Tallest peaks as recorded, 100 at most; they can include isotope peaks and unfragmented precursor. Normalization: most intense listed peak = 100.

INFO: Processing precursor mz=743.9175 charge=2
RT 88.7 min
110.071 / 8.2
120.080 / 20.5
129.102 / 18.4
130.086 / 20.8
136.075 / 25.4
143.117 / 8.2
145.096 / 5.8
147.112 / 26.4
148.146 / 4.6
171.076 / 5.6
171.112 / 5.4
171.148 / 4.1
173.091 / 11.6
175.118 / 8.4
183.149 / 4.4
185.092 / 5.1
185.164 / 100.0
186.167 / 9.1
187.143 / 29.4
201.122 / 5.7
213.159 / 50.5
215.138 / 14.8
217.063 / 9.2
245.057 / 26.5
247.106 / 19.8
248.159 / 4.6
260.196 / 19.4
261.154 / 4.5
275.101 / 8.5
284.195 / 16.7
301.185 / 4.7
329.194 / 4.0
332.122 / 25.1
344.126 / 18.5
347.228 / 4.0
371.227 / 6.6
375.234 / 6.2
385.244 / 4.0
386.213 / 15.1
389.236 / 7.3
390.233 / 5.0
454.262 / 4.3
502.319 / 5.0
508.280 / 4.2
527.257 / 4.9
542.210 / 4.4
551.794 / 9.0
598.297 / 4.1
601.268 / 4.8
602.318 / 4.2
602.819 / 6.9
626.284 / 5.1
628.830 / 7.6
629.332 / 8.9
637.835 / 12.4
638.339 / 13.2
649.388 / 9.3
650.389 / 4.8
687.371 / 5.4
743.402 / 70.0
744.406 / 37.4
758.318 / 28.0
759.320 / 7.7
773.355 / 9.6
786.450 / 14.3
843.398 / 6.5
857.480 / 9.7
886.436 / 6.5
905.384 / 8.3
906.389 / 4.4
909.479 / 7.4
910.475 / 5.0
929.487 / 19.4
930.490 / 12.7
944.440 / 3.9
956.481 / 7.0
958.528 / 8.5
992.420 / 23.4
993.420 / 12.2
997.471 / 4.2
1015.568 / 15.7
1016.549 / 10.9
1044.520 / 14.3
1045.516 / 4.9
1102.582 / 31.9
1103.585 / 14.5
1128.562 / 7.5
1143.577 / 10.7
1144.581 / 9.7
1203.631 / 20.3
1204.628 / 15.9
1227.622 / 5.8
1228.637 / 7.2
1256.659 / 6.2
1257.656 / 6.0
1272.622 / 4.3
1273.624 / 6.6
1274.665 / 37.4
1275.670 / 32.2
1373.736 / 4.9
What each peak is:
  147.112 y1
  260.196 y2
  389.236 y3
  502.319 y4
  649.388 y5
  786.450 y6
  857.480 y7
  958.528 y8
  508.280 y9++
  1102.582 y10
  551.794 y10++
  1203.631 y11
  602.318 y11++
  1274.665 y12
  637.835 y12++
  1373.736 y13
  687.371 y13++
  213.159 b2
  284.195 b3
  385.244 b4
  1227.622 b12
  129.102 y1-H2O
  130.086 y1-NH3
  371.227 y3-H2O
  1256.659 y12-H2O
  628.830 y12-H2O++
  454.262 b5-H2O
  185.164 a2
  143.117 int. VA-CO
  145.096 int. AT-CO
  171.112 int. VA
  173.091 int. AT
  527.257 int. HFLE
  110.071 imm H
  120.080 imm F
  186.167 a2 iso1
  629.332 y12-H2O++ iso1
  638.339 y12++ iso1
  650.389 y5 iso1
  1103.585 y10 iso1
  1204.628 y11 iso1
  1257.656 y12-H2O iso1
  1275.670 y12 iso1
Shortlist:
1) IVATSGTAHFLELK (0.99)
Modified residues: none; Theoretical neutral mass: 1485.8191 Da; Bond coverage: 13 of 13; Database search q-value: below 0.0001; Measured neutral mass: 1485.820 Da

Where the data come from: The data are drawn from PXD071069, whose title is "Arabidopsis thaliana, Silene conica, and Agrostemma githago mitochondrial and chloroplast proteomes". enzyme=trypsin. The measurements used Q Exactive HF as the mass spectrometer and HCD for fragmentation.